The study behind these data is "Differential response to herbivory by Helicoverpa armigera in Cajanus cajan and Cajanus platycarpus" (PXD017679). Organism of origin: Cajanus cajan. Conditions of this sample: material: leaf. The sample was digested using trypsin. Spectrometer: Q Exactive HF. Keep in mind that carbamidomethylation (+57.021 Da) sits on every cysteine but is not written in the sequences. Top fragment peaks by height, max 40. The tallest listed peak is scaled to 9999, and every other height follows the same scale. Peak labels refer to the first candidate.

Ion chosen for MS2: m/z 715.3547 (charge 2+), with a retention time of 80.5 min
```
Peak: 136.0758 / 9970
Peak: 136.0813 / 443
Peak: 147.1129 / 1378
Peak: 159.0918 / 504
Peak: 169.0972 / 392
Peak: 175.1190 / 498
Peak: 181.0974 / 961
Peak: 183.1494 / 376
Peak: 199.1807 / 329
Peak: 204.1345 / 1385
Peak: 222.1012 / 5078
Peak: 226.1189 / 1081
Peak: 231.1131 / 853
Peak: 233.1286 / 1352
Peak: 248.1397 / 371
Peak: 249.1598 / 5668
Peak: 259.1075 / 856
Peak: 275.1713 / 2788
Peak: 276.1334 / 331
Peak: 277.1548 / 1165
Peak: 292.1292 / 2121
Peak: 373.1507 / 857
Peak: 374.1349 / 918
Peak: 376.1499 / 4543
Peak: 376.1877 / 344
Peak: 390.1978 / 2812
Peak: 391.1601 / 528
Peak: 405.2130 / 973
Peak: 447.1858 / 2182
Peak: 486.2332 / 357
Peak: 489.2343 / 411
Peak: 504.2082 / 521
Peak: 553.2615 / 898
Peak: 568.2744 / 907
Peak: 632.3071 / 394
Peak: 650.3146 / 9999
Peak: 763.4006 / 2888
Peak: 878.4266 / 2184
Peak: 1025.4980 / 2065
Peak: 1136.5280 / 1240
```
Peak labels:
  136.0758 Y immonium
  147.1129 y1
  204.1345 y2
  248.1397 int QF-CO
  249.1598 a2
  275.1713 y3
  276.1334 int QF
  277.1548 b2
  292.1292 int YQ
  376.1499 int PYD
  376.1877 int FDL
  390.1978 y4
  391.1601 int QFD
  405.2130 b3
  447.1858 int PYDA
  489.2343 int DLPY
  504.2082 int PYDAG
  553.2615 y5
  568.2744 y10-H2O++
  632.3071 y6-H2O
  650.3146 y6
  763.4006 y7
  878.4266 y8
  1025.4980 y9
  1136.5280 y10-NH3
Match: LYQFDLPYDAGK
Match probability: 0.99
Mods: none
Formula: C68H96N14O20
Calculated monoisotopic mass: 1428.6925 Da
Precursor error: +1.6 ppm
Share of listed intensity explained: 80%
Bonds covered: 10 of 11
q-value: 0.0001
Protein: Nuclear pore complex protein Nup133 family (KK1_006166, A0A151U2I4)
Species: Cajanus cajan
Measured neutral mass: 1428.695 Da